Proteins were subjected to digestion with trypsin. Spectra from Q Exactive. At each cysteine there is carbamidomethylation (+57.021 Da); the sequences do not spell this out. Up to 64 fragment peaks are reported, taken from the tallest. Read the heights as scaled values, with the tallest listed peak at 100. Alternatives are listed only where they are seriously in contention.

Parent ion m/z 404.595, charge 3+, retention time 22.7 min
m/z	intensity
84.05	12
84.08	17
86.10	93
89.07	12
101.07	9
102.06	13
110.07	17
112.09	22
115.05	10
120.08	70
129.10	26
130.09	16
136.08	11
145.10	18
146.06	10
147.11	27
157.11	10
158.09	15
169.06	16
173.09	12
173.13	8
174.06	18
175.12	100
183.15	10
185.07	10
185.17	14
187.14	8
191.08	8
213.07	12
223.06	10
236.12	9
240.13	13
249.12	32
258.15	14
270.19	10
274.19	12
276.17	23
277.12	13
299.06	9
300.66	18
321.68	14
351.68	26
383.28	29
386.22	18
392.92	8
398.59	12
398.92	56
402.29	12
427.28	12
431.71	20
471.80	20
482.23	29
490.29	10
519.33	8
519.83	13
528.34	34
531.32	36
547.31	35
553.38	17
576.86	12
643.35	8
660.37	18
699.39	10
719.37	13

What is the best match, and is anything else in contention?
{"RILLGSQLRR": "99%"}

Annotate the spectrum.
175.12,y1 +R
471.80,y8 2+
528.34,y9 2+ +I
270.19,b2 +RI
383.28,b3 +L
553.38,b5 +LG
519.33,b9 2+
157.11,y1-H2O
158.09,y1-NH3
427.28,y3-NH3
699.39,y6-NH3
519.83,y9-NH3 2+
398.59,precursor-H2O 3+
398.92,precursor-NH3 3+
240.13,internal LGS-H2O
258.15,internal LGS
84.05,Q-NH3 immonium
86.10,L/I immonium
101.07,Q immonium
112.09,R-NH3 immonium